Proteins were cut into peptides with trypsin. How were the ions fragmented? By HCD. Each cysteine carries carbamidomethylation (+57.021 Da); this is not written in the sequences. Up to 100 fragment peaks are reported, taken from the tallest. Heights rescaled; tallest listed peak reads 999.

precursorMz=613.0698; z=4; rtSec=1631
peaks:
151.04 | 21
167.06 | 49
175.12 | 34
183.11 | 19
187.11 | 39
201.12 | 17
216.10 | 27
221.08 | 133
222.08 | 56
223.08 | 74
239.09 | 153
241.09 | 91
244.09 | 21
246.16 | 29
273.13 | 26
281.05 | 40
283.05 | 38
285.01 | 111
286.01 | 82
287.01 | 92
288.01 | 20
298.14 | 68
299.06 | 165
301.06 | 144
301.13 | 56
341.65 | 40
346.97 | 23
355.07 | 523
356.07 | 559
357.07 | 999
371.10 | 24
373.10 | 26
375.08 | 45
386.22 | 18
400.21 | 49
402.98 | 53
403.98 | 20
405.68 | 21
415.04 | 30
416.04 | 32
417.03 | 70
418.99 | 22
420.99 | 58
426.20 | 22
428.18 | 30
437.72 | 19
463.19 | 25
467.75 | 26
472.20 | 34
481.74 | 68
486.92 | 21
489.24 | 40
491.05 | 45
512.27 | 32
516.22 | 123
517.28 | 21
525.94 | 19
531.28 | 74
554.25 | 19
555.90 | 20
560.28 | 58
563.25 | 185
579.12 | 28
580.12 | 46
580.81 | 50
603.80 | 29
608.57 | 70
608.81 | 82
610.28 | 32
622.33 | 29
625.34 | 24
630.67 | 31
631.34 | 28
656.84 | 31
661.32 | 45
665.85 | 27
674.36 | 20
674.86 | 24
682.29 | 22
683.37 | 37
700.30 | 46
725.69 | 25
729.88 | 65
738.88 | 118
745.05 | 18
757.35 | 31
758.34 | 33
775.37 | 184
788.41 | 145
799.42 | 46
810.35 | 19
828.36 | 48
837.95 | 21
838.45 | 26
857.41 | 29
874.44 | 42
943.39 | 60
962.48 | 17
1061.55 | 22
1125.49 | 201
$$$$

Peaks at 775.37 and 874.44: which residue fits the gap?
The observed gap, 99.07, agrees with the residue mass of valine (V), 99.07.

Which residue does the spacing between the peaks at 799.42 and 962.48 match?
Delta = 163.06; match: tyrosine (Y) (residue mass 163.06).

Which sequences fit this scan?
  VTSRFAHYVVTSQVVNTANEAR: high

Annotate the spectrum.
175.12: y1; 183.11: b2-H2O; 201.12: b2; 246.16: y2; 400.21: b7++; 437.72: y8++; 481.74: b8++; 489.24: y4; 512.27: internal RFAH; 525.94: b14+++; 531.28: b9++; 560.28: y5; 580.81: b10++; 608.57: parent-H2O++++; 608.81: parent-NH3++++; 622.33: b11-H2O++; 630.67: b17+++; 631.34: b11++; 661.32: y6; 665.85: b12-H2O++; 674.86: b12++; 729.88: b13-H2O++; 738.88: b13++; 758.34: y7-NH3; 775.37: y7; 788.41: b14++; 799.42: b7; 837.95: b15++; 838.45: b15++ M+1; 857.41: y8-NH3; 874.44: y8; 962.48: b8; 1061.55: b9

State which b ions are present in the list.
b2, b7, b8, b9, b10, b11, b12, b13, b14, b15 and b17.

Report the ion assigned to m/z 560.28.
m/z 560.28, ion y5, the last 5 residues (ANEAR), charge 1+.